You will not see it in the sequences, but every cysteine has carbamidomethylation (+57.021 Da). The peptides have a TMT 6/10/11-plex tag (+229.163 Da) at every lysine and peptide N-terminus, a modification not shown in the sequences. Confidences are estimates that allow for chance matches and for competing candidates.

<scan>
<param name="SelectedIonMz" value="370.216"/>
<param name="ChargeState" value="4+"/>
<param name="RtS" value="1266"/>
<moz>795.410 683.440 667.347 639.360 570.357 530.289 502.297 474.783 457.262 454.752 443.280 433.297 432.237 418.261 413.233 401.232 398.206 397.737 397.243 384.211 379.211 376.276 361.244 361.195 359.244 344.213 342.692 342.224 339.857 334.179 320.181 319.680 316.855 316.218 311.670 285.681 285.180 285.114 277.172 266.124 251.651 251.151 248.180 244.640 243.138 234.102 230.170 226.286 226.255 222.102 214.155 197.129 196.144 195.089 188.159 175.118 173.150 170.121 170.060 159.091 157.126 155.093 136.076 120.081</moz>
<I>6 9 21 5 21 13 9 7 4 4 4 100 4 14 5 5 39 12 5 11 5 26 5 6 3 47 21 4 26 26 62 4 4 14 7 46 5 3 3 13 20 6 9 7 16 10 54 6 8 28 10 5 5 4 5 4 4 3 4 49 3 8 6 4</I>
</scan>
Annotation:
m/z 159.091: immonium W
m/z 195.089: internal HG
m/z 230.170: intact tag
m/z 251.151: internal LH
m/z 266.124: internal HQ
m/z 285.681: y3^2
m/z 316.218: a1
m/z 316.855: y6^3
m/z 334.179: b3^2
m/z 342.224: y4^2
m/z 344.213: b1
m/z 376.276: y1
m/z 379.211: internal HQL
m/z 397.737: y5-NH3^2
m/z 398.206: b4^2
m/z 433.297: y2
m/z 454.752: b5^2
m/z 474.783: y6^2
m/z 502.297: a2
m/z 530.289: b2
m/z 570.357: y3
m/z 639.360: a3
m/z 667.347: b3
m/z 683.440: y4
m/z 795.410: b4
Assignment: NWHQLHGK
Match probability: 0.99
Chemical formula: C62[13C]8H106N18[15N]2O15; Matched intensity: 60%; Bond coverage: 7 of 7; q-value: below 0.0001; Protein match: Tumor necrosis factor receptor superfamily member 6 (FAS, P25445); Species: Homo sapiens; Observed mass: 1476.835 Da; Residues the ladder does not order: none

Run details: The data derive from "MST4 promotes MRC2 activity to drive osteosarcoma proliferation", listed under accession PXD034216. The origin of the sample is Homo sapiens. Conditions of this sample: strain: SaOS-2; material: osteosarcoma cells; tmt mix: MST4 overexpression and empty vector control, three replicates each. The digestion used trypsin. Setup: Orbitrap Fusion, HCD.